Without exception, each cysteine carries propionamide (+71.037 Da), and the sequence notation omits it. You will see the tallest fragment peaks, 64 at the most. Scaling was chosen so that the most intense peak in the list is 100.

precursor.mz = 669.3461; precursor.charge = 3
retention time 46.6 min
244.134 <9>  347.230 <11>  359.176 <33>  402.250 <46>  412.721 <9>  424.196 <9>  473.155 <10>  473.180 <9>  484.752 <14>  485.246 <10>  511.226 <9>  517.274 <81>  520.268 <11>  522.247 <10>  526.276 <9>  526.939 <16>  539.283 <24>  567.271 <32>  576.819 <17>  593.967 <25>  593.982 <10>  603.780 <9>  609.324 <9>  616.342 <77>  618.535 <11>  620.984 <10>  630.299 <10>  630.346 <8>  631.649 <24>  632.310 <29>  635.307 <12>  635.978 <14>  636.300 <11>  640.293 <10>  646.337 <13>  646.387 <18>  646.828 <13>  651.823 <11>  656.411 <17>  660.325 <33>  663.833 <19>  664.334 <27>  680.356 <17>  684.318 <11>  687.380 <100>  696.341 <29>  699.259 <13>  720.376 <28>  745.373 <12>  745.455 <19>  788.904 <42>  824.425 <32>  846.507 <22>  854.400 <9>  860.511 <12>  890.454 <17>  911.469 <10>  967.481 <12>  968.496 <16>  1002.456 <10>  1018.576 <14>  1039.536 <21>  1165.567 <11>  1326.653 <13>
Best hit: INMAHLCIAGSHAVN(deam)GVAR (very high, 98%)
Modified residues: deamidation on N15; Elemental formula: C84H140N28O25S2; Theoretical neutral mass: 2004.9986 Da; Cleavages seen: 14 of 18; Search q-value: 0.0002; Measured neutral mass: 2005.016 Da
Marked peaks:
244.134 <9>(unassigned)  347.230 <11>(unassigned)  359.176 <33>(b3)  402.250 <46>(y4)  412.721 <9>(y8^2)  424.196 <9>(unassigned)  473.155 <10>(unassigned)  473.180 <9>(unassigned)  484.752 <14>(y10^2)  485.246 <10>(unassigned)  511.226 <9>(unassigned)  517.274 <81>(y5)  520.268 <11>(y11^2)  522.247 <10>(unassigned)  526.276 <9>(unassigned)  526.939 <16>(unassigned)  539.283 <24>(unassigned)  567.271 <32>(b5)  576.819 <17>(y12^2)  593.967 <25>(unassigned)  593.982 <10>(unassigned)  603.780 <9>(unassigned)  609.324 <9>(unassigned)  616.342 <77>(y6)  618.535 <11>(unassigned)  620.984 <10>(unassigned)  630.299 <10>(unassigned)  630.346 <8>(unassigned)  631.649 <24>(y18^3)  632.310 <29>(unassigned)  635.307 <12>(unassigned)  635.978 <14>(unassigned)  636.300 <11>(unassigned)  640.293 <10>(unassigned)  646.337 <13>(unassigned)  646.387 <18>(unassigned)  646.828 <13>(unassigned)  651.823 <11>(unassigned)  656.411 <17>(unassigned)  660.325 <33>(b12^2)  663.833 <19>(y13^2)  664.334 <27>(y13^2 isotope)  680.356 <17>(b6)  684.318 <11>(unassigned)  687.380 <100>(y7)  696.341 <29>(unassigned)  699.259 <13>(unassigned)  720.376 <28>(y14^2)  745.373 <12>(b14^2)  745.455 <19>(unassigned)  788.904 <42>(y15^2)  824.425 <32>(y8)  846.507 <22>(unassigned)  854.400 <9>(b7)  860.511 <12>(unassigned)  890.454 <17>(unassigned)  911.469 <10>(y9)  967.481 <12>(b8)  968.496 <16>(y10)  1002.456 <10>(unassigned)  1018.576 <14>(unassigned)  1039.536 <21>(y11)  1165.567 <11>(b11-NH3)  1326.653 <13>(y13)

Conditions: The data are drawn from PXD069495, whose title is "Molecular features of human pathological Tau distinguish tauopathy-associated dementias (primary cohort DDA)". Organism of origin: Homo sapiens. Cortex homogenised, sarkosyl-insoluble fraction isolated by ultracentrifugation, FASP trypsin digestion with acrylamide alkylation, C18 desalting; nanoElute C18 90 min gradient on timsTOF Pro in DDA-PASEF mode. Proteolysis: trypsin. The instrument in this experiment was timsTOF Pro.